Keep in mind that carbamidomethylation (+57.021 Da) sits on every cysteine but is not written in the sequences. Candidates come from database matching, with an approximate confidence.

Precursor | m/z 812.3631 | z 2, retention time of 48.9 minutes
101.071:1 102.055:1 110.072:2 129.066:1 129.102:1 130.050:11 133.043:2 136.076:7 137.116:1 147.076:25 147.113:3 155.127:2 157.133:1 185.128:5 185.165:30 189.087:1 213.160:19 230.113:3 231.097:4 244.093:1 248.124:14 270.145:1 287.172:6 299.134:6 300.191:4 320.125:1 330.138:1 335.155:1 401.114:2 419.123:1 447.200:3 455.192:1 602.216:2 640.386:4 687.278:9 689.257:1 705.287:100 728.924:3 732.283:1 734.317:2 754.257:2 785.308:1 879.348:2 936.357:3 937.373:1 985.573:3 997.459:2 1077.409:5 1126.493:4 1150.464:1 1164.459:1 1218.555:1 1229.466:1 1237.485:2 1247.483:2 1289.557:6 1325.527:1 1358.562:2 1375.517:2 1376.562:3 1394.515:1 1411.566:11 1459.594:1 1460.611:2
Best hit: IVSSSDVGHDEYSTQ 99%
Mods: none
Elemental formula: C67H102N18O29
Calculated mass: 1622.7060 Da
Share of listed intensity explained: 44%
Backbone bonds with an ion: 10 of 14
From protein: Spectrin beta chain, non-erythrocytic 1 (SPTBN1, Q01082)
Species: Homo sapiens
Observed mass: 1622.712 Da
Explained peaks: y1 147.076, y2 248.124, y3 335.155, y7 879.348, y10 1150.464, y11 1237.485, y13 1411.566, b2 213.160, b3 300.191, b10 997.459, b11 1126.493, b12 1289.557, y1-18 129.066, y1-17 130.050, y2-18 230.113, y2-17 231.097, a2 185.165, internal-ST 189.087, imm. Q 101.071, imm. E 102.055, imm. H 110.072, imm. Y 136.076

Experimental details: The sample derives from Homo sapiens. Fragmentation technique: HCD.